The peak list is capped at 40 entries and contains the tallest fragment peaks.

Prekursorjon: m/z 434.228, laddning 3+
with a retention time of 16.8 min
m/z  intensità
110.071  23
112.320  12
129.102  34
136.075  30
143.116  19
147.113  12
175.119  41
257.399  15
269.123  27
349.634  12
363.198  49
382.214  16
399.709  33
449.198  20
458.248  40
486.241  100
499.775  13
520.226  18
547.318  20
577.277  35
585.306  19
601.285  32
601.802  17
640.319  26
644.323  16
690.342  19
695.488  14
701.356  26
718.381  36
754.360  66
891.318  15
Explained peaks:
175.119: y1 +R
363.198: y3 +ST
547.318: y5 +LA
718.381: y7 +GN
486.241: b6
640.319: b8 +PG
754.360: b9 +N
701.356: y7-NH3
399.709: y8-NH3^2+
458.248: a6
269.123: PGN internal
Matches:
1. GRGSGAPGNLASTR (prob. 0.90)
Bond coverage: 6 of 13 | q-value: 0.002 | Protein's organism: Mus musculus | Precursor neutral mass: 1299.662 Da | Residues whose order the peaks leave open: G1-A6, L10-A11, S12-T13

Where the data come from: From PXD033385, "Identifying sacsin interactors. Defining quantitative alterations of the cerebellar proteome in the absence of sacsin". Organisms in this study: Homo sapiens and Mus musculus. Recorded for this sample: strain: C57BL/6; material: cerebellum; genotype: wild type; extract: whole tissue lysate (8 M urea); method: Orbitrap Exploris 480. The sample was digested using trypsin. For these spectra the fragmentation method was HCD.